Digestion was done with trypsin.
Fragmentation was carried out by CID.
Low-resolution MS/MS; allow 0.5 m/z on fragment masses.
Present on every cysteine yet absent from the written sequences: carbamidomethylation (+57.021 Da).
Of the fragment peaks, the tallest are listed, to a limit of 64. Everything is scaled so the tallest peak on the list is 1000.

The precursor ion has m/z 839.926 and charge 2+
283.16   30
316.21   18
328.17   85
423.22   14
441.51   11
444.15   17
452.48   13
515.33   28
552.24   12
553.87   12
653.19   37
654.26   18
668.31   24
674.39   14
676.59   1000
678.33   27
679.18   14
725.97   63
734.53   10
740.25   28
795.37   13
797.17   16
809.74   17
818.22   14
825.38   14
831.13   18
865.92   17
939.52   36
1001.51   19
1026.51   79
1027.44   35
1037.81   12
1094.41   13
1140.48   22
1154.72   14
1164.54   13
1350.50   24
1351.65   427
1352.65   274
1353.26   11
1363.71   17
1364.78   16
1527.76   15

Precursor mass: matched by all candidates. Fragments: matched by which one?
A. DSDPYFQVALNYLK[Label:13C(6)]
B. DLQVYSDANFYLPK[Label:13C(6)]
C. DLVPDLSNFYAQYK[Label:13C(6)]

C, that is, DLVPDLSNFYAQYK[Label:13C(6)]. b and y ions with a match: 0 for A, 1 for B and 16 for C.

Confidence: 99%
Fragment assignments:
mz,ion
316.21,y2
515.33,y4
678.33,y5
825.38,y6
939.52,y7
1026.51,y8
1351.65,y11
676.59,y11++
725.97,y12++
328.17,b3
653.19,b6
740.25,b7
1001.51,b9
1164.54,b10
654.26,b6 M+1
679.18,y5 M+1
1027.44,y8 M+1
1352.65,y11 M+1